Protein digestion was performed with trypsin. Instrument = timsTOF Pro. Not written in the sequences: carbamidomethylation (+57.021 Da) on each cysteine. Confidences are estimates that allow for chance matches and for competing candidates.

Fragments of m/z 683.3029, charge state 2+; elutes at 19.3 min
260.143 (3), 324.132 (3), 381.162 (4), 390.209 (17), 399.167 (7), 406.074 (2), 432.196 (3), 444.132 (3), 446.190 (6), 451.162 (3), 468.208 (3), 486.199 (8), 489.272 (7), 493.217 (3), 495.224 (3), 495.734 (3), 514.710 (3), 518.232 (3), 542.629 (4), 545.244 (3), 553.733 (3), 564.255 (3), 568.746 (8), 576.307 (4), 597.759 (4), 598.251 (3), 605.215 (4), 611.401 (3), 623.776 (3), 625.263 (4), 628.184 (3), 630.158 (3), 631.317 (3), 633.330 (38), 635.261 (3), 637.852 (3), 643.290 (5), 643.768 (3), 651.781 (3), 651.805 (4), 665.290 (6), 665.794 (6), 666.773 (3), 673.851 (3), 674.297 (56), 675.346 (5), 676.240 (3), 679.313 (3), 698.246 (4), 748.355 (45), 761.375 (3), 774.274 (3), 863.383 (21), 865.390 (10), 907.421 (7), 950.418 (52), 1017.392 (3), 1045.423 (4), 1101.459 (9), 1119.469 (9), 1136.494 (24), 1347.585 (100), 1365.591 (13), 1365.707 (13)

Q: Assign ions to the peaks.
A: [(390.21, "y(3)"), (399.17, "b(3)-NH3"), (432.20, "y(8)++"), (486.20, "b(4)-NH3"), (489.27, "y(4)"), (568.75, "y(10)++"), (576.31, "y(5)"), (633.33, "y(6)"), (674.30, "precursor-H2O++"), (748.36, "y(7)"), (863.38, "y(8)"), (950.42, "y(9)"), (1045.42, "b(10)-H2O"), (1119.47, "y(10)-NH3"), (1136.49, "y(10)"), (1365.59, "precursor")]

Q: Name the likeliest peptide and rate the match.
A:
  QTWSDDGSVSQR, very high, 99%

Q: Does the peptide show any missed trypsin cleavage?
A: No missed cleavages.

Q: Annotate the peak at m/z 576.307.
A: The ion at m/z 576.307 is y(5), corresponding to the last 5 residues (SVSQR), charge 1+.

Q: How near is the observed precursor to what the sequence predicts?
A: The theoretical value, m/z 683.3051, yields a relative error of -3.2 ppm.